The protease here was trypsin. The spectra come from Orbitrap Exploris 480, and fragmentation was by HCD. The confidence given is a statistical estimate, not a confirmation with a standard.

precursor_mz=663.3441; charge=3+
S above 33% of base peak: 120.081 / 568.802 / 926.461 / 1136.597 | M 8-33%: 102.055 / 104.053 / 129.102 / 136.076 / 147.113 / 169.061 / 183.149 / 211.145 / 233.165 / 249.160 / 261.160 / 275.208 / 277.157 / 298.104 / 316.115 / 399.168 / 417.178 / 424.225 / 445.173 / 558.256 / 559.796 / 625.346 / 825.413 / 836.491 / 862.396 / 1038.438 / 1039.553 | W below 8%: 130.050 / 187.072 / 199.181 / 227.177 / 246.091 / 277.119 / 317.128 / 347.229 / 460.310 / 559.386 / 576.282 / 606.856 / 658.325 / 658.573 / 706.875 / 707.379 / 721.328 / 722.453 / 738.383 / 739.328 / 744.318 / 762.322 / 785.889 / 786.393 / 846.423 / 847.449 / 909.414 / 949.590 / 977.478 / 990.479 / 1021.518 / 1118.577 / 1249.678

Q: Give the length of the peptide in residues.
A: Its length is 17 residues.

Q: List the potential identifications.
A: EGEFLYIPLTSSNFDKK (99%)

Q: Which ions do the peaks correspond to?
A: 102.06 [a1] | 120.08 [imm. F] | 129.10 [y1-H2O] | 136.08 [imm. Y] | 147.11 [y1] | 169.06 [b2-H2O] | 183.15 [internal IP-CO] | 187.07 [b2] | 211.15 [internal IP] | 233.17 [internal FL-CO] | 249.16 [internal LY-CO] | 261.16 [internal FL] | 275.21 [y2] | 277.12 [internal EF] | 277.16 [internal LY] | 298.10 [b3-H2O] | 316.12 [b3] | 424.23 [internal FLY] | 445.17 [b4-H2O] | 558.26 [b5-H2O] | 559.80 [y10-H2O 2+] | 568.80 [y10 2+] | 625.35 [y11 2+] | 706.88 [y12 2+] | 707.38 [y12 2+ iso1] | 721.33 [b6-H2O] | 738.38 [y6] | 739.33 [b6] | 825.41 [y7] | 926.46 [y8] | 1039.55 [y9] | 1118.58 [y10-H2O] | 1136.60 [y10] | 1249.68 [y11]

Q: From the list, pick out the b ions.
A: b2, b3 and b6.

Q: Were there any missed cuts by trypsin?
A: Missed cleavage count: 1; located after K16.